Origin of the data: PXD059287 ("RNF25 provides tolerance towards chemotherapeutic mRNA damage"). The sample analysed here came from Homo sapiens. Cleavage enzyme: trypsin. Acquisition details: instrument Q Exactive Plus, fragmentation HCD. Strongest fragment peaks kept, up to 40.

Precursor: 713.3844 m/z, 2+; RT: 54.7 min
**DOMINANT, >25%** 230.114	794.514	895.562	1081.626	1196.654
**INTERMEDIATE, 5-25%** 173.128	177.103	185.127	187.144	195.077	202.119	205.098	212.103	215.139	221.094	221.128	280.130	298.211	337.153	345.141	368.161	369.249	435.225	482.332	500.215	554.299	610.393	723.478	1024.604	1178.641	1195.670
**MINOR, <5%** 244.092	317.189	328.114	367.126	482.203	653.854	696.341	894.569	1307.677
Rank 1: TQDGETALQLAIR(+10)
ID confidence: almost certain, 99%
Bond coverage: 11 of 12; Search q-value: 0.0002; Protein: Rabankyrin-5 (ANKFY1, Q9P2R3); Measured neutral mass: 1424.754 Da; Order not fixed by the main ion series: T1-Q2
Fragment matches: y1 185.127, y2 298.211, y3 369.249, y4 482.332, y5 610.393, y6 723.478, y7 794.514, y8 895.562, y9 1024.604, y10 1081.626, y11 1196.654, b2 230.114, b3 345.141, y11-H2O 1178.641, y12-NH3 1307.677, y12-H2O++ 653.854, b2-H2O 212.103, b3-NH3 328.114, a2 202.119, internal-QD 244.092